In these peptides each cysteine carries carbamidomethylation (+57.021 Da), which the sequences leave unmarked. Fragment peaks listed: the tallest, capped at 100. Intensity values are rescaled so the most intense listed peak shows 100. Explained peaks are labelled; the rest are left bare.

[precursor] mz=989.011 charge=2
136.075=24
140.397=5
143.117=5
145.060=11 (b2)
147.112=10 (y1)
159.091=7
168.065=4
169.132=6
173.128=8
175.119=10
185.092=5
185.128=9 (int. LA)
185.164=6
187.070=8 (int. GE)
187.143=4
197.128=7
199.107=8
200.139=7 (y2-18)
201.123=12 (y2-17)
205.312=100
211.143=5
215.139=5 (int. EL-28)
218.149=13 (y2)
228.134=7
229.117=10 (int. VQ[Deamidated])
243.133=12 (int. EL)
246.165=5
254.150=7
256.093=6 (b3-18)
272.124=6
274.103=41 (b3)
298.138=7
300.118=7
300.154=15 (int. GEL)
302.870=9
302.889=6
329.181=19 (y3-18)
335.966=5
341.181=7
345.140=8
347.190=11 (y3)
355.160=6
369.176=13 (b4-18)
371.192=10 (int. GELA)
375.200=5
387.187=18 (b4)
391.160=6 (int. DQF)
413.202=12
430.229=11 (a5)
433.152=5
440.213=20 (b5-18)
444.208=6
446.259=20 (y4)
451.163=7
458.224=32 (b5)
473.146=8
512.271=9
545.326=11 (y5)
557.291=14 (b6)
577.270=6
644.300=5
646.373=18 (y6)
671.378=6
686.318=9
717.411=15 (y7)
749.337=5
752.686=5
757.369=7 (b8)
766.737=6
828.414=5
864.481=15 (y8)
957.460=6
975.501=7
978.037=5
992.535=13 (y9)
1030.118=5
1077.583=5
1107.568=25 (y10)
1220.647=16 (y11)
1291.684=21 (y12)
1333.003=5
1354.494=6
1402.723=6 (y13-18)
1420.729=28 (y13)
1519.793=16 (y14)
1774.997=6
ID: SGELAVQ[Deamidated]ALDQFATVVEAK
Est. probability: 99%
Molecular formula: C87H141N21O31 | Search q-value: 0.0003 | Species: Mus musculus | Stretches of unproven order: S1-G2

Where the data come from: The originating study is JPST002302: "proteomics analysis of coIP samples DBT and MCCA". In terms of species, the sample is from Mus musculus. Sample details: genotype: wild type; treatment: IgG control pull-down. Protease: trypsin. Instrument used: Q Exactive. Fragmentation used: HCD.